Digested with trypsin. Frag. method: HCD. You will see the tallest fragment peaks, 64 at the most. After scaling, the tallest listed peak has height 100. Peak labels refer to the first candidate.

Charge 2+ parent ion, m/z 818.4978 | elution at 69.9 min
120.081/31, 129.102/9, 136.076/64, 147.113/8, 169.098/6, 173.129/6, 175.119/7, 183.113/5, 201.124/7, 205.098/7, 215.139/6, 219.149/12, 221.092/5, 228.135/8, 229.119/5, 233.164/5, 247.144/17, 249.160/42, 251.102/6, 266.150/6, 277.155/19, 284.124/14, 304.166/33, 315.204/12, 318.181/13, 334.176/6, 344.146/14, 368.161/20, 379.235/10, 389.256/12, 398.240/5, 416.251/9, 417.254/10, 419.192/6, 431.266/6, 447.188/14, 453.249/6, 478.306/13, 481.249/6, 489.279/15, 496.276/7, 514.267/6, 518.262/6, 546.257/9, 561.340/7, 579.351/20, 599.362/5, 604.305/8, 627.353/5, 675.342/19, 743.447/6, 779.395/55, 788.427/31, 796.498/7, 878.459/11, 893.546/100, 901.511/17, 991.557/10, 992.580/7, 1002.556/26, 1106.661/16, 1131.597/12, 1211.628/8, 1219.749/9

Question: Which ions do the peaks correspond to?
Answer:
m/z 147.11: y(1) +K
m/z 315.20: y(3) +PA
m/z 416.25: y(4) +T
m/z 796.50: y(8)
m/z 893.55: y(9) +P
m/z 1106.66: y(11) +NV
m/z 1219.75: y(12) +L
m/z 247.14: b(2) +VF
m/z 304.17: b(3) +G
m/z 417.25: b(4) +L
m/z 743.45: b(7) +LNV
m/z 129.10: y(1)-H2O
m/z 201.12: y(2)-NH3
m/z 398.24: y(4)-H2O
m/z 627.35: b(6)-NH3
m/z 991.56: b(10)-NH3
m/z 219.15: a(2)
m/z 389.26: a(4)
m/z 266.15: PPA internal
m/z 318.18: FGL internal
m/z 379.24: PPAL internal
m/z 431.27: FGLL internal
m/z 478.31: PPALV internal
m/z 579.35: PPALVT internal
m/z 120.08: immonium F

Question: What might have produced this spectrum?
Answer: VFGLLNVPPALVTPAK
ID confidence: 99%
Alternative assignments: nothing close
Further peaks fit a co-eluting peptide: LDDYETILADLNSR [z=2] - y(1) 175.12, b(2) 229.12, b(3) 344.15, y(4) 489.28, y(5) 604.31, y(6) 675.34, y(7) 788.43, y(8) 901.51, y(9) 1002.56, y(10) 1131.60